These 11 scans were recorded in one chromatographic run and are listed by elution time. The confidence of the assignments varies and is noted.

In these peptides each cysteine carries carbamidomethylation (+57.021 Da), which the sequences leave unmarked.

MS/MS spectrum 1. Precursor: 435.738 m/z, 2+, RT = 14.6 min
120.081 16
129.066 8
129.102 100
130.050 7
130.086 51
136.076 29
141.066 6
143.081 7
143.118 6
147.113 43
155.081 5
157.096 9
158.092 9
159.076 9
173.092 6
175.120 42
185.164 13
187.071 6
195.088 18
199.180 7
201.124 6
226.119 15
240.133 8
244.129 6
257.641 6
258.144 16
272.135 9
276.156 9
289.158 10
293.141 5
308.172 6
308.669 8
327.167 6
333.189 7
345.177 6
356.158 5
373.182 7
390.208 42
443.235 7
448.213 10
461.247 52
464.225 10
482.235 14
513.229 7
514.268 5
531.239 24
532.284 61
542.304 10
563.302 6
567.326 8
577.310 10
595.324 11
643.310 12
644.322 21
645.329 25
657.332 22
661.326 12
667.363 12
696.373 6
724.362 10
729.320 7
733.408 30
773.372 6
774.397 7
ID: HGLSSLEK (good, 90%)
Assignments:
129.102,y1-H2O
130.086,y1-NH3
147.113,y1
195.088,b2
258.144,y2-H2O
276.156,y2
289.158,b6-H2O 2+
308.172,b3
345.177,internal GLSS
464.225,b5-H2O
482.235,b5
563.302,y5
567.326,a6
577.310,b6-H2O
595.324,b6
724.362,b7
733.408,y7

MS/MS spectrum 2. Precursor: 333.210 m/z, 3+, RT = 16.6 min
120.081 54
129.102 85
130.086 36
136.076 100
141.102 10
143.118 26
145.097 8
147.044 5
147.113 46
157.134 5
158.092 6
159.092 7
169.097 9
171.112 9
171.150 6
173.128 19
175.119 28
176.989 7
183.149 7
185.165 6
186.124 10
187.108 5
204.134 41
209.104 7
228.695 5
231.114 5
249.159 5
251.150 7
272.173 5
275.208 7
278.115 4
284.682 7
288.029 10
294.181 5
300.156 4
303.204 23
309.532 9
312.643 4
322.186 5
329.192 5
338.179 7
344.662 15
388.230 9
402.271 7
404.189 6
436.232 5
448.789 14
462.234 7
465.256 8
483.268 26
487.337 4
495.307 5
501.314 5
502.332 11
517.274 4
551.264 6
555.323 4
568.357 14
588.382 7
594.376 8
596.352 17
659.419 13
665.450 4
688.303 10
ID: APAVATAIKR (fair, 70%)
Assignments:
141.102,a2
158.092,y1-NH3
169.097,b2
175.119,y1
309.532,y9 3+
487.337,y4
588.382,y5
659.419,y6

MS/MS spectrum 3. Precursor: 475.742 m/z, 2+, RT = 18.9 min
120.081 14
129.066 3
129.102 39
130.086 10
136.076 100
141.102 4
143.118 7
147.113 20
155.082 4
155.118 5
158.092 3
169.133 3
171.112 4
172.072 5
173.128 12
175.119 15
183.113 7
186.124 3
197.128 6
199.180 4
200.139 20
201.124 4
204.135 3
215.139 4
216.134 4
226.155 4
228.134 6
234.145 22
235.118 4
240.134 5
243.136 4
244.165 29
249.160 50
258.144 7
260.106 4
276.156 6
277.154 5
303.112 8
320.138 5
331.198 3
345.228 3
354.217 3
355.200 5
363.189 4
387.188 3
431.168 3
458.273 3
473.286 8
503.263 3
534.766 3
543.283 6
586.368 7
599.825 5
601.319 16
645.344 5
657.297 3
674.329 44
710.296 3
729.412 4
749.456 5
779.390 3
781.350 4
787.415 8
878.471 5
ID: YIGNMQPK (fair, 80%)
Assignments:
129.102,y1-H2O
130.086,y1-NH3
136.076,imm(Y)
143.118,internal IG-CO
147.113,y1
171.112,internal IG
172.072,internal GN
226.155,y2-H2O
244.165,y2
249.160,a2
260.106,internal MQ
277.154,b2
303.112,internal GNM
355.200,y3-NH3
431.168,internal GNMQ
503.263,y4
657.297,y6-NH3
674.329,y6
787.415,y7

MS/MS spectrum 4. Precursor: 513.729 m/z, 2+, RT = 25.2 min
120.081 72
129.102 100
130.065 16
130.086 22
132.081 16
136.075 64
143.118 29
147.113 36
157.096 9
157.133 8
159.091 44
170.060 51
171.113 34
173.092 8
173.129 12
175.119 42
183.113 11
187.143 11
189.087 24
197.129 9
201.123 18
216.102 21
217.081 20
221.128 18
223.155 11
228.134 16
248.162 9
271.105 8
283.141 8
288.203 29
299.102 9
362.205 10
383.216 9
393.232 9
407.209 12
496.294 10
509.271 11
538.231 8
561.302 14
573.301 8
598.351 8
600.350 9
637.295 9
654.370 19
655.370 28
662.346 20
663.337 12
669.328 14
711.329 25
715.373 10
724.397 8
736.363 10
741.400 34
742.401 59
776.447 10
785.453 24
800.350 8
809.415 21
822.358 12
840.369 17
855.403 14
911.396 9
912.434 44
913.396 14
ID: WESDFNTK (good, 95%)
Assignments:
120.081,imm(F)
129.102,y1-H2O
130.086,y1-NH3
147.113,y1
159.091,imm(W)
248.162,y2
362.205,y3
509.271,y4
711.329,y6
822.358,y7-H2O
840.369,y7

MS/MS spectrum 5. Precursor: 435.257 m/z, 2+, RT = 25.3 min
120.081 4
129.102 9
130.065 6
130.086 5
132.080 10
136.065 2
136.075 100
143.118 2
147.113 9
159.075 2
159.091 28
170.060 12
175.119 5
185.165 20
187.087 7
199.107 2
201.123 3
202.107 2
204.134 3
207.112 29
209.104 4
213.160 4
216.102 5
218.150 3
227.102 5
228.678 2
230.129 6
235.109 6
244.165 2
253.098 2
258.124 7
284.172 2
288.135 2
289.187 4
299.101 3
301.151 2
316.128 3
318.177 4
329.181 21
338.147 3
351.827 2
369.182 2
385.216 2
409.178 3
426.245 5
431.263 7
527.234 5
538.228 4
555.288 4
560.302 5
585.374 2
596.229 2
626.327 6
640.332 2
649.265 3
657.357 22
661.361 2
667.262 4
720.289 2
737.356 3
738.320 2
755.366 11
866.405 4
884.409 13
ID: VIPELNGK (fair, 80%) or VLPELNGK (speculative, 15%)
The sequence fits with Ile and with Leu.
Assignments (first sequence):
129.102,y1-H2O
130.086,y1-NH3
147.113,y1
185.165,a2
204.134,y2
213.160,b2
301.151,y3-NH3
318.177,y3
329.181,y6 2+
431.263,y4
560.302,y5
640.332,y6-NH3
657.357,y6

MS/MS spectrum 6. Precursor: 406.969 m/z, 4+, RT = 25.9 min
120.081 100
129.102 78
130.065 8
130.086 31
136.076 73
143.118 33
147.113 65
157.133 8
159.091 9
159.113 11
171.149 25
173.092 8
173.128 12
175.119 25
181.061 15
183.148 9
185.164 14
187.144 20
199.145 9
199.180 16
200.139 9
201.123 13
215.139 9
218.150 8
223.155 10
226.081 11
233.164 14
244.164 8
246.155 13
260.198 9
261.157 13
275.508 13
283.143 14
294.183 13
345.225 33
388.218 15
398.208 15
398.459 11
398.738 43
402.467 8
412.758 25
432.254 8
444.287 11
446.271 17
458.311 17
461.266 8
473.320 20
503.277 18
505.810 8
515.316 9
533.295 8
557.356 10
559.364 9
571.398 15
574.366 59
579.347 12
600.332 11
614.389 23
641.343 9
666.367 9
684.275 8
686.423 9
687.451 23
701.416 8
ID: ENSHFSVHITGLRK (firm, 99%)
Assignments:
120.081,imm(F)
129.102,y1-H2O
130.086,y1-NH3
147.113,y1
200.139,y3-NH3 2+
226.081,b2-H2O
275.508,y7 3+
402.467,p-H2O 4+
412.758,y7 2+
432.254,y11 3+
461.266,y12 3+
473.320,y4
505.810,y9 2+
574.366,y5
579.347,y10 2+
684.275,b6-H2O
687.451,y6

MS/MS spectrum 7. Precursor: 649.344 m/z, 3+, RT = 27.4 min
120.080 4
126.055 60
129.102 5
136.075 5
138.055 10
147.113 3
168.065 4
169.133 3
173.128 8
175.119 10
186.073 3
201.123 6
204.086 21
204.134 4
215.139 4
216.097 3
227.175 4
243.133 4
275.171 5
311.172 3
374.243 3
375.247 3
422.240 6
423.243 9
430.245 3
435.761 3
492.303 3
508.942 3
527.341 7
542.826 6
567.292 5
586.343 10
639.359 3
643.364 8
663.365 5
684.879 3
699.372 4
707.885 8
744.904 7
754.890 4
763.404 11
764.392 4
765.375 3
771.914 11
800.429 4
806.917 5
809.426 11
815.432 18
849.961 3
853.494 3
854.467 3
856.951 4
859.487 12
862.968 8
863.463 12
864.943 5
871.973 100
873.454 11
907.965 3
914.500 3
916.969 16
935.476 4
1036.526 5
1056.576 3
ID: none found

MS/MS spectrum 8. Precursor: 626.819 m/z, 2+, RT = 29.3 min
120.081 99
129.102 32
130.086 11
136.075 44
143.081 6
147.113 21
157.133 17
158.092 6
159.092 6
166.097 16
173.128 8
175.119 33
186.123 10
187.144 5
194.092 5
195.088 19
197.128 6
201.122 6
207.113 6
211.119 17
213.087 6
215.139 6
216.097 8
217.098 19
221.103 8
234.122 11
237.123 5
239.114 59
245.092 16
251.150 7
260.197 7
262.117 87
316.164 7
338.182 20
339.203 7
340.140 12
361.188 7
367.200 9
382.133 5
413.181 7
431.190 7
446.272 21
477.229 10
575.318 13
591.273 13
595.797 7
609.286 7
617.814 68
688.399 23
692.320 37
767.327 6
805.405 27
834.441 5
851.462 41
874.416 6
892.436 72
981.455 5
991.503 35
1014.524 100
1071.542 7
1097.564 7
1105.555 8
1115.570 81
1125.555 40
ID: HTYYLEGTLR (tentative, 50%) or HTYYLEGTIR (tentative, 50%)
The sequence fits with Ile and with Leu.
Assignments (first sequence):
136.075,imm(Y)
158.092,y1-NH3
175.119,y1
211.119,a2
221.103,b2-H2O
239.114,b2
446.272,y4
575.318,y5
617.814,p-H2O 2+
688.399,y6
834.441,y7-NH3
851.462,y7
1014.524,y8
1097.564,y9-H2O
1115.570,y9

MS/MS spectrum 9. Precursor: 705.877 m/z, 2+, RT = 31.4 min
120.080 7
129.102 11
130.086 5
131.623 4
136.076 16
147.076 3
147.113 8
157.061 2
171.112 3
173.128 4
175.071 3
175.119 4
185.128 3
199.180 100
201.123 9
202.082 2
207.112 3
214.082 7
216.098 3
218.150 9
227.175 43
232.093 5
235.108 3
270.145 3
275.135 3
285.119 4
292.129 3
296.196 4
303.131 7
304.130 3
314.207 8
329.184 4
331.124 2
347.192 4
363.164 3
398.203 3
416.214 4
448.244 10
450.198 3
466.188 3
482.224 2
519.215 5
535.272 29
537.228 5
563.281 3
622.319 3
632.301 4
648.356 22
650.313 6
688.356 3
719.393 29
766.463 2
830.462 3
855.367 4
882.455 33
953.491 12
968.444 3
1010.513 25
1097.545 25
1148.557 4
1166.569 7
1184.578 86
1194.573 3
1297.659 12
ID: unidentified

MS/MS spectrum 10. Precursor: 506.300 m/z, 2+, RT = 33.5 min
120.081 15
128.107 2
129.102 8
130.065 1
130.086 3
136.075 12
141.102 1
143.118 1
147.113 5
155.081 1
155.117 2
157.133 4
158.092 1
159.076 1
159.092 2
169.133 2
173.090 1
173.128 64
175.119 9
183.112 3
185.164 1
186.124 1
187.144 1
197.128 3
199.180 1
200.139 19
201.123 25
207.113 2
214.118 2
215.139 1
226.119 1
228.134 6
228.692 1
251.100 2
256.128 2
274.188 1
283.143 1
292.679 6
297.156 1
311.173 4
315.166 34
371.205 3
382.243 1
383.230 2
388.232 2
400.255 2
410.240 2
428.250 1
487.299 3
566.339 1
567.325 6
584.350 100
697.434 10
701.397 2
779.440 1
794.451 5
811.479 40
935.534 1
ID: SLNIPVNVR (fair, 75%) or SINIPVNVR (speculative, 20%)
The sequence fits with Ile and with Leu.
Assignments (first sequence):
158.092,y1-NH3
169.133,internal PV-CO
173.128,a2
175.119,y1
183.112,b2-H2O
186.124,internal VN-CO
197.128,internal PV
200.139,internal LN-CO
201.123,b2
214.118,internal VN
228.134,internal LN
274.188,y2
292.679,y5 2+
297.156,b3-H2O
311.173,internal PVN
315.166,b3
371.205,y3-NH3
388.232,y3
400.255,a4
410.240,b4-H2O
428.250,b4
487.299,y4
567.325,y5-NH3
584.350,y5
697.434,y6
794.451,y7-NH3
811.479,y7

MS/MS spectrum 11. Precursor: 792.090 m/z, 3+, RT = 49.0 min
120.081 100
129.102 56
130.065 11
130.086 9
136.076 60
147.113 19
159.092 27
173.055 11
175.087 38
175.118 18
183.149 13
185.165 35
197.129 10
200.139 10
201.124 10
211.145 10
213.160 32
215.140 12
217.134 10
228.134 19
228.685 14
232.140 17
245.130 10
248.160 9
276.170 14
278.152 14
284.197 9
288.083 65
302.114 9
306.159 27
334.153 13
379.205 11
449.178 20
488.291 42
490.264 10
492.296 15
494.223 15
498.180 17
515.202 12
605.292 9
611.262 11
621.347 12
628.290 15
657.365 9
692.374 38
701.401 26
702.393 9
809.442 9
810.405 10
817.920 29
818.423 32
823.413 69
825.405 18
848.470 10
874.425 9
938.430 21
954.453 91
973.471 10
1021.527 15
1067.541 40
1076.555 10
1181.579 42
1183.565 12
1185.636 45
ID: VLAAYEYYLLVNNFGGVPIMK (tentative, 50%) or VLAAYEYYLLVNNFGGVPLMK (tentative, 50%)
The sequence fits with Ile and with Leu.
Assignments (first sequence):
120.081,imm(F)
129.102,y1-H2O
130.086,y1-NH3
136.076,imm(Y)
147.113,y1
185.165,a2
213.160,b2
278.152,y2
284.197,b3
488.291,y4
701.401,y7
810.405,b7
848.470,y8
973.471,b8
1076.555,y10

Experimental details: The digesting enzyme was trypsin. Fragmentation by HCD; spectra measured on Q Exactive HF.